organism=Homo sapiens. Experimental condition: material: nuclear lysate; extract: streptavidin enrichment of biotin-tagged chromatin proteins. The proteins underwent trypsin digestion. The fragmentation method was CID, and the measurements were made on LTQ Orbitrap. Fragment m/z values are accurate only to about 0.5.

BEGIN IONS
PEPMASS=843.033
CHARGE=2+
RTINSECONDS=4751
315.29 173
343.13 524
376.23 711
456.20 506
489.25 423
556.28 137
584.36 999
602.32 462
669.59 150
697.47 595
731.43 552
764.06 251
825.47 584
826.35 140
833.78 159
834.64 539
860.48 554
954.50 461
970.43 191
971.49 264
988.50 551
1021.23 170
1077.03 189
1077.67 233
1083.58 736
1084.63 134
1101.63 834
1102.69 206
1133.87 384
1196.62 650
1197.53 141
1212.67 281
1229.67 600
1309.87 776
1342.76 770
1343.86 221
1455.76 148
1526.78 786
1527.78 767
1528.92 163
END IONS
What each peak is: 376.23: y(1), 489.25: y(2), 602.32: y(3), 731.43: y(4), 860.48: y(5), 988.50: y(6), 1101.63: y(7), 1229.67: y(8), 1342.76: y(9), 343.13: b(1), 456.20: b(2), 584.36: b(3), 697.47: b(4), 825.47: b(5), 954.50: b(6), 1083.58: b(7), 1196.62: b(8), 1309.87: b(9), 970.43: y(6)-H2O, 971.49: y(6)-NH3, 1212.67: y(8)-NH3, 315.29: a(1), 556.28: a(3), 833.78: parent-H2O(2+), 826.35: b(5) isotope, 1102.69: y(7) isotope, 1197.53: b(8) isotope, 1343.86: y(9) isotope
Rank 1: [TMT6plex]-LLQLQEELLK[TMT6plex] (0.99)
Formula: C72[13C]8H139N15[15N]2O21 | Calculated monoisotopic mass: 1684.0541 Da | Explained intensity: 77% | Backbone bonds with an ion: 9 of 9 | Protein's organism: Homo sapiens | Precursor neutral mass: 1684.051 Da | Cleavage: one end was not made by the enzyme | Order not fixed by the main ion series: none